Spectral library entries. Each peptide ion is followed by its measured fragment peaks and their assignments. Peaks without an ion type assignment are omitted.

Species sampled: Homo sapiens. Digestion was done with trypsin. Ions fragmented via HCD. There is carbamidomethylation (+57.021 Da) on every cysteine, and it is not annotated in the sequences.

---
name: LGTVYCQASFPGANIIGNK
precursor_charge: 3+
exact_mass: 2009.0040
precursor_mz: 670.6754
MZ: [101.0712, 120.0808, 129.1021, 130.0861, 133.0429, 136.0754, 147.1124, 155.0811, 171.1124, 173.1282, 183.1123, 201.1228, 226.1182, 228.1339, 244.1650, 254.1493, 261.1578, 289.0958, 318.1776, 340.1603, 353.2176, 371.2284, 431.2607, 442.2525, 452.1587, 453.2454, 515.7863, 516.2834, 566.3319, 658.3885, 729.4272, 786.4467, 866.4779, 883.4980, 962.4406]
rel: [55, 999, 184, 54, 61, 122, 129, 71, 62, 63, 41, 64, 68, 40, 67, 58, 71, 53, 119, 67, 58, 40, 122, 865, 42, 95, 61, 65, 50, 53, 44, 164, 42, 546, 152]
assignment: ["imm. Q", "imm. F", "y1-H2O", "y1-NH3", "imm. C(cam)", "imm. Y", "y1", "PG internal", "b2", "TV-CO internal", "TV-H2O internal", "TV internal", "PGA internal", "NI internal", "a3", "b3-H2O", "y2", "CQ internal", "y3", "PGAN internal", "b4-H2O", "b4", "y4", "y9^2+", "YCQ internal", "PGANI internal", "y10^2+", "b5-H2O", "PGANII internal", "y6", "y7", "y8", "y9-NH3", "y9", "b9-H2O"]
Assignment confidence: almost certain

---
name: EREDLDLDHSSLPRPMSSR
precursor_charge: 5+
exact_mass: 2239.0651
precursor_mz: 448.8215
MZ: [102.0557, 110.0719, 201.1240, 225.0987, 229.1186, 253.0929, 268.1420, 286.1517, 397.1843, 407.2054, 415.7191, 418.8829, 457.2271, 472.2630, 494.9223, 495.2584, 512.2111, 515.7778, 530.2219, 533.2634, 550.2917, 559.2941, 570.9571, 577.2751, 627.8228, 676.8303, 685.3403]
rel: [198, 853, 655, 195, 174, 85, 111, 89, 55, 94, 460, 476, 382, 62, 65, 92, 921, 349, 999, 828, 60, 883, 57, 329, 497, 62, 371]
assignment: ["a1", "imm. H", "SL internal", "HS internal", "DL internal", "DH internal", "b2-H2O", "b2", "b3-H2O", "y7-NH3^2+", "y7^2+", "y11^3+", "y12^3+", "y8^2+", "y13^3+", "y13^3+ isotope", "b4-H2O", "y9^2+", "b4", "y14^3+", "y10-H2O^2+", "y10^2+", "y15^3+", "y5", "y11^2+", "y12-NH3^2+", "y12^2+"]
Assignment confidence: almost certain